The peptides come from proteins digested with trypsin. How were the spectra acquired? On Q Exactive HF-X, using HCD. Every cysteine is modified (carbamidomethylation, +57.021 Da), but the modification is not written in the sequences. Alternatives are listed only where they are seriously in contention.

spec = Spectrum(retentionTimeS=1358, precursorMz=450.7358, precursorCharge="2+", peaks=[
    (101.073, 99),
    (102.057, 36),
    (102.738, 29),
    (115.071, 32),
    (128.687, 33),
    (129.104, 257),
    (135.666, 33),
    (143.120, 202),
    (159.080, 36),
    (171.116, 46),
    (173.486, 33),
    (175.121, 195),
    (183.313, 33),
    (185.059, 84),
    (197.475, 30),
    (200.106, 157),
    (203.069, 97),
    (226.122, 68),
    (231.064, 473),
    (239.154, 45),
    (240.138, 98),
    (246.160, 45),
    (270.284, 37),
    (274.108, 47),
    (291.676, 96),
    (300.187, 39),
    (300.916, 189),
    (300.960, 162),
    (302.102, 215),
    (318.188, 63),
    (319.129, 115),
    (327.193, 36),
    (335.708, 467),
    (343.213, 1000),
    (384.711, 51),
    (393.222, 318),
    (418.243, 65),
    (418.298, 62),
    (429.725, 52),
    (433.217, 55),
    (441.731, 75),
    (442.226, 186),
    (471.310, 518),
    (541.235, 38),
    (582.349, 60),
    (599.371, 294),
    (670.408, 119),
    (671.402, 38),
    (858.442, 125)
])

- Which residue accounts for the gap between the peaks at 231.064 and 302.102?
  gap=71.038; residue=alanine (A); residue mass=71.037

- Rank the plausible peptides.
  DDAQKPAR (almost certain, 99%)

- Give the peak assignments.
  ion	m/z
y3	343.21
y4	471.31
b2	231.06
y6²⁺	335.71
y7²⁺	393.22
y5	599.37
b3	302.10
y1	175.12
precursor-NH3²⁺	442.23
AQ internal	200.11
y6	670.41
Q immonium	101.07
a2	203.07
y5-NH3²⁺	291.68
precursor-H2O²⁺	441.73
y5-NH3	582.35
y7-NH3²⁺	384.71
a3	274.11
y2	246.16
y5²⁺	300.19
b5-NH3	541.24
y6-NH3²⁺	327.19

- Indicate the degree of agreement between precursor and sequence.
  Against the calculated m/z of 450.7303, the error is +12.2 ppm.

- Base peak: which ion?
  Ion y3 is the peak at m/z 343.213: the last 3 residues (PAR), charge 1+.